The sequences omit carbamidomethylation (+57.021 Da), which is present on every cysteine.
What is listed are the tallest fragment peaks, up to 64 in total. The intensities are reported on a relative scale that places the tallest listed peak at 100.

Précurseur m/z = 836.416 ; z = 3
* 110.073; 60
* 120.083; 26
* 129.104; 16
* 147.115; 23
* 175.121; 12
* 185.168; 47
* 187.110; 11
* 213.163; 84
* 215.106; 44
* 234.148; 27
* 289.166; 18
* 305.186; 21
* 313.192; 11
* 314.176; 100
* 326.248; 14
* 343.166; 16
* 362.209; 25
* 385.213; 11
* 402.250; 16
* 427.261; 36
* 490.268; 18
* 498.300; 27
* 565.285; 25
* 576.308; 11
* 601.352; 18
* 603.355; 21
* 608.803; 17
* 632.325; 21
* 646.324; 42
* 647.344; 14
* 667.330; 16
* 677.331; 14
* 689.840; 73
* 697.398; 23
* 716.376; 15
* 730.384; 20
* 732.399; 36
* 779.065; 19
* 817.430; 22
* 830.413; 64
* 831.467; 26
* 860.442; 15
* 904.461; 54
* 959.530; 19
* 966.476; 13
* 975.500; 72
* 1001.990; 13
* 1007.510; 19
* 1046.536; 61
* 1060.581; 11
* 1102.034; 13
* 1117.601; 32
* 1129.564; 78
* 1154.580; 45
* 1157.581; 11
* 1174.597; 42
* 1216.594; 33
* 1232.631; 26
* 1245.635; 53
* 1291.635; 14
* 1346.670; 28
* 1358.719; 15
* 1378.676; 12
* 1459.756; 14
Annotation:
- 147.115: y1
- 234.148: y2
- 305.186: y3
- 576.308: y6
- 647.344: y7
- 1129.564: y11
- 565.285: y11++
- 1216.594: y12
- 608.803: y12++
- 677.331: y13++
- 779.065: y21+++
- 860.442: b8
- 1007.510: b9
- 1154.580: b10
- 1291.635: b11
- 646.324: b11++
- 1378.676: b12
- 689.840: b12++
- 966.476: b17++
- 1001.990: b18++
- 1102.034: b20++
- 129.104: y1-H2O
- 830.413: precursor-H2O+++
- 343.166: AAAE internal
- 110.073: Imm-H
- 120.083: Imm-F
Ranked matches: {"GDSYRPAIFFHSPEQQAAAEASK": "99%"}
Modifications: none
Matched intensity: 39%
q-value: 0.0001
From protein: Peptide methionine sulfoxide reductase MsrA (msrA, A0A1D2LAT7)
Species: Brochothrix thermosphacta
Probably co-isolated: DVVIAQAASTDAQINR (2+), giving y1 175.121, b2 215.106, y2 289.166, b3 314.176, y3 402.250, b4 427.261, b5 498.300, y5 601.352, b7 697.398, y6 716.376, y7 817.430, y8 904.461, y9 975.500, y10 1046.536, y11 1174.597, y12 1245.635, y13 1358.719

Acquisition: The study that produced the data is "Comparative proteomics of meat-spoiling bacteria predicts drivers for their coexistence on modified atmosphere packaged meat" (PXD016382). Experimental condition: material: bacterial cells; medium: meat simulation medium; time: exponential growth phase. Peptides were produced with trypsin as the protease. Mass spectrometer: Q Exactive HF-X. Fragmentation method: HCD.